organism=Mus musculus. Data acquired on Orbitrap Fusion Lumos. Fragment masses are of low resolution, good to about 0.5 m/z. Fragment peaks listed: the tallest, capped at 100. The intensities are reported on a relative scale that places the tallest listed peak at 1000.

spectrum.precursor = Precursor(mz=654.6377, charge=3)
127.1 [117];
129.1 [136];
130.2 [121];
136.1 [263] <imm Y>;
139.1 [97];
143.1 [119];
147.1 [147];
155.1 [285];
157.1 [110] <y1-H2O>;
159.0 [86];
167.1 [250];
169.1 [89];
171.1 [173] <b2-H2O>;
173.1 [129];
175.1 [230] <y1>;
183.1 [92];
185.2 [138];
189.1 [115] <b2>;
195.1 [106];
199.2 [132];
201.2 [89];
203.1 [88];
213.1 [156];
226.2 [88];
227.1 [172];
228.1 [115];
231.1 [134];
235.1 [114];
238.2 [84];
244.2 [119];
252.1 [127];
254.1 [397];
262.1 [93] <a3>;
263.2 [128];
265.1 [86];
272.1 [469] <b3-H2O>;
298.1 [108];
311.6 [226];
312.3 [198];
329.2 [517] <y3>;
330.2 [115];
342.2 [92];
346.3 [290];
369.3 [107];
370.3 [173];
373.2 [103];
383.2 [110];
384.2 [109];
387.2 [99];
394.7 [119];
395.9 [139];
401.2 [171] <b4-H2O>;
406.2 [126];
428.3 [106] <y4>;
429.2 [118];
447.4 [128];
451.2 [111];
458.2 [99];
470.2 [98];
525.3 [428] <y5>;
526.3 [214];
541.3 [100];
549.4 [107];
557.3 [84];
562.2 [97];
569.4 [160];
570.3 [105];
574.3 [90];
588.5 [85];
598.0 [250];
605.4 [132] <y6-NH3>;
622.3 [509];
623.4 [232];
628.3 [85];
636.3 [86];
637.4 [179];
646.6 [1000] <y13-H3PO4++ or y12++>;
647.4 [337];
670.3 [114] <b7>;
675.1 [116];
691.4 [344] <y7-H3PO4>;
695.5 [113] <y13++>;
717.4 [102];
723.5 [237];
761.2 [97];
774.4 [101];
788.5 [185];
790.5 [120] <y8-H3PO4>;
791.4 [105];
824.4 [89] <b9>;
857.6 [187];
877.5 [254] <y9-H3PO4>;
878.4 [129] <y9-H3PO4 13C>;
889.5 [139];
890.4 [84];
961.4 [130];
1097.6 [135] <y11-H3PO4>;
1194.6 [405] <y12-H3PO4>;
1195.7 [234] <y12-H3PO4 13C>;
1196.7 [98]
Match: STTEPGPPGYSVS(ph)PPVPGR (high)
PTMs: phosphorylation on S13 | Theoretical neutral mass: 1960.8932 Da | Backbone bonds with an ion: 8 of 18 | Source protein: Hepatic and glial cell adhesion molecule (Hepacam, Q640R3) | Observed mass: 1960.891 Da